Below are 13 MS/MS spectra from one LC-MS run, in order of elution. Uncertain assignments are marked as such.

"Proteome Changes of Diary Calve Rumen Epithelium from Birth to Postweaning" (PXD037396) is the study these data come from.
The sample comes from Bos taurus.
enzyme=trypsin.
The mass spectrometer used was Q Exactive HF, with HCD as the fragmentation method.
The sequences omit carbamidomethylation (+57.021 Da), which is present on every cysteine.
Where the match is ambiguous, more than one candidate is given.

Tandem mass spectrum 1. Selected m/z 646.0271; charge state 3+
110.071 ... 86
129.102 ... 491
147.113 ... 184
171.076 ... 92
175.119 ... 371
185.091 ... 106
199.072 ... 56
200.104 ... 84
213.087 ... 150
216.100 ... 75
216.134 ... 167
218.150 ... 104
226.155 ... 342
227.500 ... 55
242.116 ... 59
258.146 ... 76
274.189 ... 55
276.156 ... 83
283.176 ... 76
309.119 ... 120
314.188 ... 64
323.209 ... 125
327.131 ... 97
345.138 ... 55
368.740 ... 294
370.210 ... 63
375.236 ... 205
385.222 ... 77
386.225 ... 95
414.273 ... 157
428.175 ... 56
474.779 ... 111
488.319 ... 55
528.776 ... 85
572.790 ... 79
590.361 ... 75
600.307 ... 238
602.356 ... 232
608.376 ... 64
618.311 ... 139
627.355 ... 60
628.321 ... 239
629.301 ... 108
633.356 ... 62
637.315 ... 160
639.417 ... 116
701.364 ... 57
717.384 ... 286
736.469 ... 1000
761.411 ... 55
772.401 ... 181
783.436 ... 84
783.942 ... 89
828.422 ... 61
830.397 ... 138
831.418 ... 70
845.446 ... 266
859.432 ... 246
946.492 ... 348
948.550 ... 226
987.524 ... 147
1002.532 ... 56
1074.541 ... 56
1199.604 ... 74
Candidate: SGPKPFSASKPDPPKPVAK at M+1 - 99%
Annotated peaks: 129.102 = y1-H2O, 147.113 = y1, 218.150 = y2, 242.116 = b3, 283.176 = GPK internal, 323.209 = PKP internal, 368.740 = y7^2, 370.210 = b4, 414.273 = y4, 474.779 = y9^2, 600.307 = b12^2, 639.417 = y6, 701.364 = b7, 736.469 = y7, 761.411 = b15^2, 772.401 = b8, 783.436 = y15^2, 783.942 = y15^2 iso1, 859.432 = b9, 948.550 = y9, 987.524 = b10, 1199.604 = b12

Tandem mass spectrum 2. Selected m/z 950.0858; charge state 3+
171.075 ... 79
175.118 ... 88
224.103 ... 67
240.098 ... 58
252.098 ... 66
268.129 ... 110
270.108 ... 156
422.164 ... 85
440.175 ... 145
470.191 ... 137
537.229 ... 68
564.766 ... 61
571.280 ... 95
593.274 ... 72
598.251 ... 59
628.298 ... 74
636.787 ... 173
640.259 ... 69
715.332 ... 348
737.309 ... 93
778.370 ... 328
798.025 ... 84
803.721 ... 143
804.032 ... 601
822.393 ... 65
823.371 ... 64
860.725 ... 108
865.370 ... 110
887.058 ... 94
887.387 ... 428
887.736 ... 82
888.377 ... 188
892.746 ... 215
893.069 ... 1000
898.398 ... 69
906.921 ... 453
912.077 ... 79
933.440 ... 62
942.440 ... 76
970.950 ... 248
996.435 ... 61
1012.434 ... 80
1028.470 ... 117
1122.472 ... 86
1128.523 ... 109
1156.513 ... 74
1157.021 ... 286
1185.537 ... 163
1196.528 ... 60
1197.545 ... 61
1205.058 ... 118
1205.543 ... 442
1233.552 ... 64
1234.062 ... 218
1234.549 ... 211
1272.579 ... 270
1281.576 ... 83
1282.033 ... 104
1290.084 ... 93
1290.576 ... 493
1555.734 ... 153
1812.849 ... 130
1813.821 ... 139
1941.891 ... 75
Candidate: DGPP[Oxidation]GPP[Oxidation]GSNGAP[Oxidation]GSP[Oxidation]GISGP[Oxidation]KGDSGPP[Oxidation]GER - 70%
Annotated peaks: 171.075 = P[Oxidation]G internal, 175.118 = y1, 252.098 = b3-H2O, 268.129 = GPP[Oxidation] internal, 270.108 = b3, 422.164 = b5-H2O, 440.175 = b5, 537.229 = b6, 564.766 = y11^2, 571.280 = y5, 593.274 = y12^2, 628.298 = y6, 636.787 = y13^2, 715.332 = y7, 778.370 = y16^2, 887.387 = y9, 892.746 = y29^3, 898.398 = y19-NH3^2, 906.921 = y19^2, 933.440 = y20-H2O^2, 942.440 = y20^2, 970.950 = y21^2, 1128.523 = y11, 1156.513 = y25^2, 1185.537 = y12, 1196.528 = y26-NH3^2, 1205.058 = y26^2, 1233.552 = y27^2, 1272.579 = y13, 1281.576 = y28-NH3^2, 1290.084 = y28^2, 1555.734 = y16, 1812.849 = y19

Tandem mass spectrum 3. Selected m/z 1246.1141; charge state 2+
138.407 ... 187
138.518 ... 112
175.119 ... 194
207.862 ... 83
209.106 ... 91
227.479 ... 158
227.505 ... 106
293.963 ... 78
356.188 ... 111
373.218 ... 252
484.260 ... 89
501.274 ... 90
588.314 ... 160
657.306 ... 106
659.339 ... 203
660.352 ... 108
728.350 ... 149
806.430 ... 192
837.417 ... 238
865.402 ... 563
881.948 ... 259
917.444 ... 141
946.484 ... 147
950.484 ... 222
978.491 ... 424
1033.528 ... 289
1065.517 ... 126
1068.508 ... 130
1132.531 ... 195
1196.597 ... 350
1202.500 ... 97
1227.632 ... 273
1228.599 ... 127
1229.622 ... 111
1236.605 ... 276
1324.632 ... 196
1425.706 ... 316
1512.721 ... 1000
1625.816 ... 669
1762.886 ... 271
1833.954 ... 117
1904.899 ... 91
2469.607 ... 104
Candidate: LLEGEDAHLSTQYSSSLASQPTR at M+1 - 99%
Annotated peaks: 175.119 = y1, 356.188 = y3-NH3, 373.218 = y3, 484.260 = y4-NH3, 501.274 = y4, 588.314 = y5, 657.306 = b6, 659.339 = y6, 728.350 = b7, 865.402 = b8, 881.948 = y16^2, 917.444 = y17^2, 946.484 = y9, 978.491 = b9, 1033.528 = y10, 1065.517 = b10, 1132.531 = y21^2, 1196.597 = y11, 1236.605 = p-H2O^2, 1324.632 = y12, 1425.706 = y13, 1512.721 = y14, 1625.816 = y15, 1762.886 = y16

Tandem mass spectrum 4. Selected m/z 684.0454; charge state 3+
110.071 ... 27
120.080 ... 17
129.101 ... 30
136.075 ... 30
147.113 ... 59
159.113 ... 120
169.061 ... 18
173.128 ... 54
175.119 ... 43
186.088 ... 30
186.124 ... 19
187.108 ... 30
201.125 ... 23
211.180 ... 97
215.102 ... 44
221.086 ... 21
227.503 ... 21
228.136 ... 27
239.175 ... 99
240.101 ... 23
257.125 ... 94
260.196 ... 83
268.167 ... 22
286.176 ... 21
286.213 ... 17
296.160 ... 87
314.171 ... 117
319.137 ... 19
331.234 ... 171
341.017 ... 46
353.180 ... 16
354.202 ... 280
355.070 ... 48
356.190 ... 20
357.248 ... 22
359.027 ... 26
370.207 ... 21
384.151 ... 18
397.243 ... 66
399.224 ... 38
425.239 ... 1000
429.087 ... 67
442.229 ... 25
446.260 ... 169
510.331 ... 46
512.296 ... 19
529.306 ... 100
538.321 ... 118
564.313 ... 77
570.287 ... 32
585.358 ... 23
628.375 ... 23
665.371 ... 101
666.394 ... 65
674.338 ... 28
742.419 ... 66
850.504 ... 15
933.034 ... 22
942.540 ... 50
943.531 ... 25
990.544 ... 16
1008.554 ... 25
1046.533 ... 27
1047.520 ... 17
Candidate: GQAAGRPLVASVSLNVPASVR at M+1 - 20%; alternatively GQAAGRPLVASVSLN[Deamidated]VPASVR - 10%
Annotated peaks for the leading candidate: 169.061 = b2-NH3, 175.119 = y1, 186.088 = b2, 240.101 = b3-NH3, 257.125 = b3, 512.296 = y10-H2O^2, 529.306 = y5, 628.375 = y6, 742.419 = y7, 942.540 = y9, 990.544 = b11-H2O, 1008.554 = b11

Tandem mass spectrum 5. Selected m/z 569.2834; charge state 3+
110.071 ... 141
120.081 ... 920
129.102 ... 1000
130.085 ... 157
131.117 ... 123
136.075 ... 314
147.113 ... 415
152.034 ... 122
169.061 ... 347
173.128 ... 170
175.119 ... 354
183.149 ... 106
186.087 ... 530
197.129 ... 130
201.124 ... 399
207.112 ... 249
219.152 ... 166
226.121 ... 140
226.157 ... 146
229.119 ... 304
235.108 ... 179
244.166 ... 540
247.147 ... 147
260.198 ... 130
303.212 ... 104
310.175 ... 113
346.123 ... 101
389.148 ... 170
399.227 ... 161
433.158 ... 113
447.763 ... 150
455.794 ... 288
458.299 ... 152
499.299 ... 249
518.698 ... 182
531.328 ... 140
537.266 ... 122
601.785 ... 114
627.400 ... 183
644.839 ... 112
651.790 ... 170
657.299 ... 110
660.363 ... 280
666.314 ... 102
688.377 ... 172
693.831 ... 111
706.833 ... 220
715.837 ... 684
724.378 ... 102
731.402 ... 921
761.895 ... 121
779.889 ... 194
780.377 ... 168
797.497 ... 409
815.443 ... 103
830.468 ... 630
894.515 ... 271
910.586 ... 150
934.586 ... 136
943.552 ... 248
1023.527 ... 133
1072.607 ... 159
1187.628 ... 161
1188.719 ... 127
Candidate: FKVEESYDLVPTLK plus a calcium ion in place of two protons (+37.947 Da), site not determined - 90%
Annotated peaks: 120.081 = imm(F), 129.102 = y1-H2O, 130.085 = y1-NH3, 136.075 = imm(Y), 147.113 = y1, 260.198 = y2, 346.123 = EES internal, 458.299 = y4, 518.698 = b8^2, 537.266 = y9^2, 601.785 = y10^2, 657.299 = y11-H2O^2, 666.314 = y11^2, 706.833 = y12-H2O^2, 715.837 = y12^2, 779.889 = y13^2, 780.377 = b13^2

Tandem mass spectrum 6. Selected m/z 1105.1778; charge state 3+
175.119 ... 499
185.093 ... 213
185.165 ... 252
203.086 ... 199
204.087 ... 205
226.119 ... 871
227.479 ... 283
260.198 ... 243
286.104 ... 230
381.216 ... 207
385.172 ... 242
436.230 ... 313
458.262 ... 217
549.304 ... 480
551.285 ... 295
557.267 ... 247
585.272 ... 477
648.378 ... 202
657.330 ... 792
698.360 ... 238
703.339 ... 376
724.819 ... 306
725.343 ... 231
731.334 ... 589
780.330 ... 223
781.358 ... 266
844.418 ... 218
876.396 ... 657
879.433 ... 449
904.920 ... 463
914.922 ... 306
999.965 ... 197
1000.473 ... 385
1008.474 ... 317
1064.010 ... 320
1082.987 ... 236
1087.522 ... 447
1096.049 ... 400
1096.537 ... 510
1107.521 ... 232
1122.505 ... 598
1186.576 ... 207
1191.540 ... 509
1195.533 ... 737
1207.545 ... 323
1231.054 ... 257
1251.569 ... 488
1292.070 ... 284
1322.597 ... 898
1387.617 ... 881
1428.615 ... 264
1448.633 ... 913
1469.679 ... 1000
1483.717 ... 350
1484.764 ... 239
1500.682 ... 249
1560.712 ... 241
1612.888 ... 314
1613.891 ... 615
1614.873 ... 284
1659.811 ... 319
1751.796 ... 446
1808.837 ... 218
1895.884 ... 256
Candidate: LLSPQPSEAPELDEDEGFGDWSQKPEQQR at M+1 - 50%; alternatively LLSPQ[Deamidated]PSEAPELDEDEGFGDWSQKPEQQR - 10%
The 1 Da shift has two readings: isotope or deamidation.
Annotated peaks for the leading candidate: 175.119 = y1, 657.330 = y5, 1195.533 = y20^2, 1231.054 = y21^2, 1387.617 = y24^2, 1560.712 = b28-H2O^2

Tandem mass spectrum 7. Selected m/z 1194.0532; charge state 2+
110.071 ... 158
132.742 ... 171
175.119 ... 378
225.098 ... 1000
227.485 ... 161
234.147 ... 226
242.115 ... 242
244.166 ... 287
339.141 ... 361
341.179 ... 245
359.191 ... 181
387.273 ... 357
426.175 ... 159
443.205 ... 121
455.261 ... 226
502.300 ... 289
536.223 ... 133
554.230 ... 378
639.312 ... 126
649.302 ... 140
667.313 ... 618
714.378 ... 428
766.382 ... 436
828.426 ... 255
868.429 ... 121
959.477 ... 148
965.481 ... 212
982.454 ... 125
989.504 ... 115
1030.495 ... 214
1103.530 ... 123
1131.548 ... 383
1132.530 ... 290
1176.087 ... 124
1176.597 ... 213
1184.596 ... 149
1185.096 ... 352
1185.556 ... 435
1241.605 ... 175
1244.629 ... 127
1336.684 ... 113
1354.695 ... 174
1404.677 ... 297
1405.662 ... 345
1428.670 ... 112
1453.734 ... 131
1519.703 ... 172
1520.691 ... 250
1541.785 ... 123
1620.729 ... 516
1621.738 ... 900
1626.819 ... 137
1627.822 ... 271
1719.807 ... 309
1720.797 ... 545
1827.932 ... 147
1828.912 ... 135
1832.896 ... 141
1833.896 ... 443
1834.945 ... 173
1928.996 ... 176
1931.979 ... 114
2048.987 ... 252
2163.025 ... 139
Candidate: SHNSQLVTDCITAMNPDDVLR at M+1 - 60%
Annotated peaks: 110.071 = imm(H), 175.119 = y1, 225.098 = b2, 339.141 = b3, 387.273 = y3, 426.175 = b4, 502.300 = y4, 536.223 = b5-H2O, 554.230 = b5, 649.302 = b6-H2O, 667.313 = b6, 714.378 = y6, 766.382 = b7, 828.426 = y7, 959.477 = y8, 982.454 = b9, 1030.495 = y9, 1131.548 = y10, 1244.629 = y11, 1404.677 = y12, 1519.703 = y13, 1620.729 = y14, 1621.738 = y14 iso1, 1719.807 = y15, 1720.797 = y15 iso1, 1832.896 = y16, 1833.896 = y16 iso1

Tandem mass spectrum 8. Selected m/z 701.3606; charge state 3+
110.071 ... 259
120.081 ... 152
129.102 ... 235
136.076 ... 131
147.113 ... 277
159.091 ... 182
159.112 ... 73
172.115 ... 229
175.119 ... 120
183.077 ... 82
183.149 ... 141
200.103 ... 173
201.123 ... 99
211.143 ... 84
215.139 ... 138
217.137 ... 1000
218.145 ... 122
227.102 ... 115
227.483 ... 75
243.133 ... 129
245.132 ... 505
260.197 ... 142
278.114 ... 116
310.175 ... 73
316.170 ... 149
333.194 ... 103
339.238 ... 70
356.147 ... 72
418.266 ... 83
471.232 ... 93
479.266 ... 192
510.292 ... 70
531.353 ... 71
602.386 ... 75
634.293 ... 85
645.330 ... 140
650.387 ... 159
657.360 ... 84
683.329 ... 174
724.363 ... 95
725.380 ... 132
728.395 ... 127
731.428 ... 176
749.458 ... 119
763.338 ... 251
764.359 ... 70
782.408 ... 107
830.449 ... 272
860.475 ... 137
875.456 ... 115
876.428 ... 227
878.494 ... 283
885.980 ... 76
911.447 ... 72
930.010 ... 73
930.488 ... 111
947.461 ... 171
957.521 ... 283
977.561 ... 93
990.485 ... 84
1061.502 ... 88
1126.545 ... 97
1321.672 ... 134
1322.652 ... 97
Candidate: MLAQ[Ammonia-loss]P[Oxidation]LKDNDVEVYNIIK - 70%
Annotated peaks: 129.102 = y1-H2O, 136.076 = imm(Y), 147.113 = y1, 217.137 = a2, 245.132 = b2, 260.197 = y2, 316.170 = b3, 650.387 = y5, 725.380 = y12^2, 749.458 = y6, 860.475 = y7-H2O, 878.494 = y7, 977.561 = y8, 1321.672 = y11

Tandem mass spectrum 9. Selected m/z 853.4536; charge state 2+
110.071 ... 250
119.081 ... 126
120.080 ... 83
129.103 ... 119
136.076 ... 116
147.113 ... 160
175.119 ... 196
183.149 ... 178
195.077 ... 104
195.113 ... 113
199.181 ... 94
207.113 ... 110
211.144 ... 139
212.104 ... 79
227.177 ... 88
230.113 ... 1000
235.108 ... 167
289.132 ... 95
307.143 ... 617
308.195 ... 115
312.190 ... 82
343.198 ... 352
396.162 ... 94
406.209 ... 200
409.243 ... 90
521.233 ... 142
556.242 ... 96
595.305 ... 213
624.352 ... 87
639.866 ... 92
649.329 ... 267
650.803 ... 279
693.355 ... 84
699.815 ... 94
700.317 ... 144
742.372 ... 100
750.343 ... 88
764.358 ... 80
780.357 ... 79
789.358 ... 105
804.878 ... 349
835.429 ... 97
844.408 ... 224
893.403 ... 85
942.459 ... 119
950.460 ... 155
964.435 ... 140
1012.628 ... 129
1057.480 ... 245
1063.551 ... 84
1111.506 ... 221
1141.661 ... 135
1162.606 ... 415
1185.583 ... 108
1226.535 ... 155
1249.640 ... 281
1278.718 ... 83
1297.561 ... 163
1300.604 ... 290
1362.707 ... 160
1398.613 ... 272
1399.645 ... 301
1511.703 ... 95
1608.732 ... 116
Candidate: not identified

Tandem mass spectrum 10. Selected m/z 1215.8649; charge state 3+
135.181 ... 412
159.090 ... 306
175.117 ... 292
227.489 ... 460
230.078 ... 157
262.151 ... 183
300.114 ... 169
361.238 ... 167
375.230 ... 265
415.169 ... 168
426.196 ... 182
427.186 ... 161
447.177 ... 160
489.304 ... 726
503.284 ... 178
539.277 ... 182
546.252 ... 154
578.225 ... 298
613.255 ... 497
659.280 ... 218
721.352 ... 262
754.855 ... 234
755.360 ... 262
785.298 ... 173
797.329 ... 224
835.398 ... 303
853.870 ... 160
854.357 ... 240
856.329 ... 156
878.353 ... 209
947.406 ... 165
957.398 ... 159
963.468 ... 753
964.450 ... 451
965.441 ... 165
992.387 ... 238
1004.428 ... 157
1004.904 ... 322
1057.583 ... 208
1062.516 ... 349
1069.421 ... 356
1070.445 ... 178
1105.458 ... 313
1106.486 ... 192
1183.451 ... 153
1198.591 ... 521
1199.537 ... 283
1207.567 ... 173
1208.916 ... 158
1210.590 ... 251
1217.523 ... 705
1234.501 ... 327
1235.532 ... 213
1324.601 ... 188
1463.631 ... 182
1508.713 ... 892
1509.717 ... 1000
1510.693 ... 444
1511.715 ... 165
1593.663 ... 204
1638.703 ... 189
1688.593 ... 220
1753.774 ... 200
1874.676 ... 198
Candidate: GGYHYYHNLETQ[Deamidated]EGGWDEPSDFVQNSMQLSR - 50%; alternatively GGYHYYHN[Deamidated]LETQEGGWDEPSDFVQNSMQLSR - 10%
Same sequence; the site is what is uncertain.
Annotated peaks for the leading candidate: 159.090 = imm(W), 175.117 = y1, 262.151 = y2, 300.114 = PSD internal, 375.230 = y3, 415.169 = b4, 503.284 = y4, 546.252 = PSDFV internal, 578.225 = b5, 659.280 = b11-H2O^2, 721.352 = y6, 754.855 = y13^2, 755.360 = y13^2 iso1, 797.329 = b13^2, 835.398 = y7, 854.357 = b15^2, 878.353 = b7, 947.406 = b16^2, 963.468 = y8, 992.387 = b8, 1004.904 = b17^2, 1062.516 = y9, 1069.421 = b18^2, 1105.458 = b9, 1217.523 = b10-NH3, 1234.501 = b10, 1324.601 = y11, 1508.713 = y13, 1509.717 = y13 iso1, 1593.663 = b13

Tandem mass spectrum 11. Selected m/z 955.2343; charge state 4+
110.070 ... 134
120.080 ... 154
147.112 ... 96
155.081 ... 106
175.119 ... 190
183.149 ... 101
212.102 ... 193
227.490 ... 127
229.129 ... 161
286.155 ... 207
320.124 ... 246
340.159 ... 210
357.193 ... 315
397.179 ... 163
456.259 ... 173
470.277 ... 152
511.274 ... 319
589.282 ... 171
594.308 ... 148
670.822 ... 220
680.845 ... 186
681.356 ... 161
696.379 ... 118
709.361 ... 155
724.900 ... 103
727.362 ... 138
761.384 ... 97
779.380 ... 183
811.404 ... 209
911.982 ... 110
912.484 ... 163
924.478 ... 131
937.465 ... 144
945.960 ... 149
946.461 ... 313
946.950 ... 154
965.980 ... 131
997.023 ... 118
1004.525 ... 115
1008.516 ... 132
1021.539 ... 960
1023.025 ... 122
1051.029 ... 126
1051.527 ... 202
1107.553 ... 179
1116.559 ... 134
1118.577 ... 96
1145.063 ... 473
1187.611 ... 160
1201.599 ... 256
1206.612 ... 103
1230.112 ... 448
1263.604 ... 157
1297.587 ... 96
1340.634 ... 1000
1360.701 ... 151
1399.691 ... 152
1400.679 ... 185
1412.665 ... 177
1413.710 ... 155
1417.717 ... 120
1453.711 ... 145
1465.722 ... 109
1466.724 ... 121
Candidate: unidentified

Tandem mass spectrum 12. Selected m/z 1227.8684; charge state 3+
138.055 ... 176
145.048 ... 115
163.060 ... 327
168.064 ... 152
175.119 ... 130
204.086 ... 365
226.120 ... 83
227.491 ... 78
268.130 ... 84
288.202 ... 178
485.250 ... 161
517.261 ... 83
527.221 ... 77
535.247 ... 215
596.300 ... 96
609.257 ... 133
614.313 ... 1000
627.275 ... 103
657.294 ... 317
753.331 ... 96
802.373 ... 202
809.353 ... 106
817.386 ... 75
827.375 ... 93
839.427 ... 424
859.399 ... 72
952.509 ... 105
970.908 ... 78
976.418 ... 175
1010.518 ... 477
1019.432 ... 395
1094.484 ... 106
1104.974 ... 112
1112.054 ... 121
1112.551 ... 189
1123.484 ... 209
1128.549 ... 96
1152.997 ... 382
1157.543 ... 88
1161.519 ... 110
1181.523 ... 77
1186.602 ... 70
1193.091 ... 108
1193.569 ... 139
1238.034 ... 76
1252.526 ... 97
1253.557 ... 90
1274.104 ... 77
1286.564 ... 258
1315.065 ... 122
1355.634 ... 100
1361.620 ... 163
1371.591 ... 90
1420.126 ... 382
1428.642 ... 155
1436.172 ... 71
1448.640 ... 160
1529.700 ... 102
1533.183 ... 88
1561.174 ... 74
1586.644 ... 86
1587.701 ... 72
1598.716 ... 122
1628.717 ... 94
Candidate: GSQGSQGPAGP[Oxidation]P[Oxidation]GPP[Oxidation]GPP[Oxidation]GPP[Oxidation]GPSGGGYEFGFDGDFYR - 30%; alternatively GSQGSQGPAGPP[Oxidation]GP[Oxidation]P[Oxidation]GPP[Oxidation]GPP[Oxidation]GPSGGGYEFGFDGDFYR - 5%
Same sequence; the site is what is uncertain.
Annotated peaks for the leading candidate: 175.119 = y1, 226.120 = GPA internal, 268.130 = P[Oxidation]GP internal, 485.250 = y3, 527.221 = b6-H2O, 535.247 = P[Oxidation]GPP[Oxidation]GP internal, 657.294 = y5, 809.353 = b10-H2O, 827.375 = b10, 970.908 = y18^2, 976.418 = y8, 1019.432 = y19^2, 1123.484 = y9, 1152.997 = y22^2, 1238.034 = y24^2, 1252.526 = y10, 1286.564 = y25^2, 1315.065 = y26^2, 1371.591 = y27^2, 1586.644 = y14, 1587.701 = b18

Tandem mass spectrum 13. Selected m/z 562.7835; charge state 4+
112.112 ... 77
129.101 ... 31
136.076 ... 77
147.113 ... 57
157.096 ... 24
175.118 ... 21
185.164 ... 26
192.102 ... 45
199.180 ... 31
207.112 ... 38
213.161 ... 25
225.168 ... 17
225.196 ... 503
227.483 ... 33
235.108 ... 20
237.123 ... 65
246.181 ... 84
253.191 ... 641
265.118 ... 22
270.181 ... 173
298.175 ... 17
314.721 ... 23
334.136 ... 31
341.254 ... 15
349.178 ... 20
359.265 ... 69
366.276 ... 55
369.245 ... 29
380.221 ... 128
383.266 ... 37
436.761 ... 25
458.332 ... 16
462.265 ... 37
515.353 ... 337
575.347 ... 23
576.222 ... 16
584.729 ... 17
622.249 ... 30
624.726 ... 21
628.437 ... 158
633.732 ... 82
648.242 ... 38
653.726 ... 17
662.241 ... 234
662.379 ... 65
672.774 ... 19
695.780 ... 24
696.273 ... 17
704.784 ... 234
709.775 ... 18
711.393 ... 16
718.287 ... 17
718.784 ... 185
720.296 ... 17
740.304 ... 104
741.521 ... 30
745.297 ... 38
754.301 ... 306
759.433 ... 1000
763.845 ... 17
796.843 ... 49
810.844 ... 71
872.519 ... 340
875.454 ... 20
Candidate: YTSFADAASQADGLALIGVLVK, carrying a calcium ion in place of two protons (+37.947 Da) at an undetermined site - 40%
Annotated peaks: 129.101 = y1-H2O, 136.076 = imm(Y), 147.113 = y1, 237.123 = a2, 246.181 = y2, 265.118 = b2, 314.721 = y6^2, 334.136 = b3-H2O, 341.254 = y3-H2O, 359.265 = y3, 458.332 = y4, 515.353 = y5, 628.437 = y6, 711.393 = y14^2, 741.521 = y7, 875.454 = y18^2